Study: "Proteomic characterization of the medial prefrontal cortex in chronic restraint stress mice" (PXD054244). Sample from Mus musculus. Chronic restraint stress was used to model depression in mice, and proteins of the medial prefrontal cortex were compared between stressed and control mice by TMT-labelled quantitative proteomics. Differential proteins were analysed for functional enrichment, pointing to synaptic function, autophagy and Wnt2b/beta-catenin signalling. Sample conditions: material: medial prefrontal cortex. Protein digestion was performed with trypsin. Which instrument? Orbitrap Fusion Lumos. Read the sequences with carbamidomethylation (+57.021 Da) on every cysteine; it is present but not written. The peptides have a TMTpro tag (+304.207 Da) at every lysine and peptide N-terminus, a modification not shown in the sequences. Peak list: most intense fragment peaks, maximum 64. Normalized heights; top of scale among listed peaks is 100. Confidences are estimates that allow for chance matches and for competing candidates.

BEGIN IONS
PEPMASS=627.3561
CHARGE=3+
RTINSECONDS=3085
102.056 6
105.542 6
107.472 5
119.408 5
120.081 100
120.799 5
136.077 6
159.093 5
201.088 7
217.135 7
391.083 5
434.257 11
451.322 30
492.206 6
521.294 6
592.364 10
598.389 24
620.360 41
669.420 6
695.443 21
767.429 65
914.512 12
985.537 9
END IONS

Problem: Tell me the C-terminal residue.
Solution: K, lysine.

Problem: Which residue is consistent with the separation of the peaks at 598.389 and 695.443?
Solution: The difference is 97.054, which corresponds to proline (P), residue mass 97.053.

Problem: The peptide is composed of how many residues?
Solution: Residue count: 11.

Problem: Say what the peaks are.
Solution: y1 +K = 451.32 | y2 +F = 598.39 | y3 +P = 695.44 | b1 +E = 434.26 | b2 +S = 521.29 | b3 +V = 620.36 | b4 +F = 767.43 | b6 +FA = 985.54 | a3 = 592.36 | internal AE = 201.09 | immonium E = 102.06 | immonium F = 120.08

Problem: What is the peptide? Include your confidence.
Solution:
1. ESVFFAEAPFK, probability 0.99

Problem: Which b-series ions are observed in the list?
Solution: b1, b2, b3, b4 and b6.

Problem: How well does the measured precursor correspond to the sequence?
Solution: The theoretical m/z is 627.3532, which gives an error of +4.7 ppm.

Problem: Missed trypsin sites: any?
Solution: None.